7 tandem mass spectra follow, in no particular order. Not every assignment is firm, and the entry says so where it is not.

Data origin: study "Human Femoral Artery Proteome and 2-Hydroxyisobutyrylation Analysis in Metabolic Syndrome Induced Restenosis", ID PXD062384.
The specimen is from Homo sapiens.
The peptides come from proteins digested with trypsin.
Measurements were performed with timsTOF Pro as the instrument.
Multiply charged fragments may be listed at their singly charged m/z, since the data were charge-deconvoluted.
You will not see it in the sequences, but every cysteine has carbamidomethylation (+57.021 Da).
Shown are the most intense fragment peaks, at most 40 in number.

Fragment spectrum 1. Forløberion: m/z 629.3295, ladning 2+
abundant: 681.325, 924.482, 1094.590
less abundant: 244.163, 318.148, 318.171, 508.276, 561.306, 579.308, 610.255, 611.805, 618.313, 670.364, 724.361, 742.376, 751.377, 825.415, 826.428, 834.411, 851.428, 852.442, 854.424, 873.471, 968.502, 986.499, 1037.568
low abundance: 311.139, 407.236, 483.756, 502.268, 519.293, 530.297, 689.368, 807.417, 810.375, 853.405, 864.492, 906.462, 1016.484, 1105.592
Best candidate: YGLVT(-h2o)YATYPK - 90%
Precursor error: +0.3 ppm; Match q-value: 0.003; Precursor neutral mass: 1256.644 Da
Fragment annotation:
244.16	y2+ +PK
508.28	y4+ +TY
579.31	y5+ +A
742.38	y6+ +Y
825.42	y7+ +T(-h2o)
924.48	y8+ +V
1037.57	y9+ +L
519.29	y9++
1094.59	y10+ +G
851.43	b8+
561.31	y5-H2O+
724.36	y6-H2O+
906.46	y8-H2O+
318.15	T(-h2o)YA internal

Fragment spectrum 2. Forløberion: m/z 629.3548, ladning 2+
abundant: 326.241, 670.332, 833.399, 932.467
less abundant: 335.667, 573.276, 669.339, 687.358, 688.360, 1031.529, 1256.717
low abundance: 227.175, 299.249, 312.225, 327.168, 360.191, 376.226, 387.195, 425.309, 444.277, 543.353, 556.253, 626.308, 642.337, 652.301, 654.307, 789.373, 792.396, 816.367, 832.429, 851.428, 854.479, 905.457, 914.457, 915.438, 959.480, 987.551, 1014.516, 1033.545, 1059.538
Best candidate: no reliable match
Precursor neutral mass: 1256.695 Da

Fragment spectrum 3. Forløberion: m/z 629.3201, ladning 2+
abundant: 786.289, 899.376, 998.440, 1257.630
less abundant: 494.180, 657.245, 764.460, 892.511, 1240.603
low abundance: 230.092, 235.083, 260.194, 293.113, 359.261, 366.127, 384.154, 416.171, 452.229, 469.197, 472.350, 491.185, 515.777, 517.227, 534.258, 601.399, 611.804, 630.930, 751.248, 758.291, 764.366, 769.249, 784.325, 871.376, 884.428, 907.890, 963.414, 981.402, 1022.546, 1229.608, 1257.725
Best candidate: N(-nh3)HMQYEIVIK - 65%
Precursor neutral mass: 1256.626 Da
Fragment annotation:
260.19	y2+ +IK
359.26	y3+ +V
472.35	y4+ +I
601.40	y5+ +E
764.46	y6+ +Y
892.51	y7+ +Q
235.08	b2+ +N(-nh3)H
366.13	b3+ +M
494.18	b4+ +Q
657.25	b5+ +Y
786.29	b6+ +E
899.38	b7+ +I
998.44	b8+ +V
769.25	b6-NH3+
981.40	b8-NH3+
758.29	a6+
871.38	a7+
1257.63	prec+
293.11	YE internal
534.26	QYEI internal

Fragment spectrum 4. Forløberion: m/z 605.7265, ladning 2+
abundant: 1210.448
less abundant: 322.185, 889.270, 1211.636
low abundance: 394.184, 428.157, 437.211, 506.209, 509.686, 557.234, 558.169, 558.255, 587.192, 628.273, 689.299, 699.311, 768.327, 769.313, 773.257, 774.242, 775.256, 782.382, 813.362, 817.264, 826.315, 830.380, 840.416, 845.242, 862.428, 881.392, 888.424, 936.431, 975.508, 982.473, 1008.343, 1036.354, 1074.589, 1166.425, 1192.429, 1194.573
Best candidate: none found
Precursor neutral mass: 1209.438 Da

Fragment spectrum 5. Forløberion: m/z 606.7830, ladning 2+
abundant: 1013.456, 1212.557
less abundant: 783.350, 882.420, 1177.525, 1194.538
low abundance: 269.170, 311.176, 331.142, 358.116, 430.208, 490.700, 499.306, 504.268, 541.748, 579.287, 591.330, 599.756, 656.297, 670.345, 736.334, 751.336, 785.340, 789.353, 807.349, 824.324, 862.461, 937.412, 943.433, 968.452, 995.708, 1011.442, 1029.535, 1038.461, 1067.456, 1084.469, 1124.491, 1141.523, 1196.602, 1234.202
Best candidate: AQMVQEDLEK plus a sodium ion in place of a proton (+21.982 Da), site not determined - 90%
Precursor neutral mass: 1211.551 Da
Fragment annotation:
504.27	y4+
783.35	y6+ +QE(na)
882.42	y7+ +V
1013.46	y8+ +M
1141.52	y9+ +Q
331.14	b3+ +AQM
430.21	b4+ +V
824.32	b7+ +QE(na)D
937.41	b8+ +L
1124.49	y9-NH3+
1212.56	prec+

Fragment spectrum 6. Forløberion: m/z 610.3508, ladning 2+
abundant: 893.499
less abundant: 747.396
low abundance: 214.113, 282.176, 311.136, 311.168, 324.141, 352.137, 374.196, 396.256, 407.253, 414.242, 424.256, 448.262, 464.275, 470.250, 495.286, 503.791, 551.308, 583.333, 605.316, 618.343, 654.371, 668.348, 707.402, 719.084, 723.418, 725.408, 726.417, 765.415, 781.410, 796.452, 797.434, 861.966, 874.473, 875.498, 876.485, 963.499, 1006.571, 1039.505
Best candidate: AAALPAAALWHK - 99%
Precursor error: -0.2 ppm; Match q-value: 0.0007; Precursor neutral mass: 1218.687 Da
Fragment annotation:
470.25	y3+ +WHK
583.33	y4+ +L
654.37	y5+ +A
725.41	y6+ +A
796.45	y7+ +A
893.50	y8+ +P
1006.57	y9+ +L
503.79	y9++
424.26	b5+
495.29	b6+ +A

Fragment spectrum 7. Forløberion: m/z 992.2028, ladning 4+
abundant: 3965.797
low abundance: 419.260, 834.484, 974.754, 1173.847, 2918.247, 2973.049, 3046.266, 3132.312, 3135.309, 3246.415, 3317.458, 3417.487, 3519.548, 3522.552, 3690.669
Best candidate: LYGITTALSQCPQGHNYCSVNN(deam)GGCTHLCLATPGSR - 35%; or LYGITTALSQCPQGHN(deam)YCSVNNGGCTHLCLATPGSR - 10%; or LYGITTALSQCPQGHNYCSVN(deam)NGGCTHLCLATPGSR - 5%
Precursor neutral mass: 3964.782 Da
Fragment annotation for the leading candidate:
2918.25	y26+
3046.27	y27+ +Q
3246.42	y29+ +LS
3317.46	y30+ +A
3519.55	y32+ +TT
1173.85	y32+++
3965.80	prec+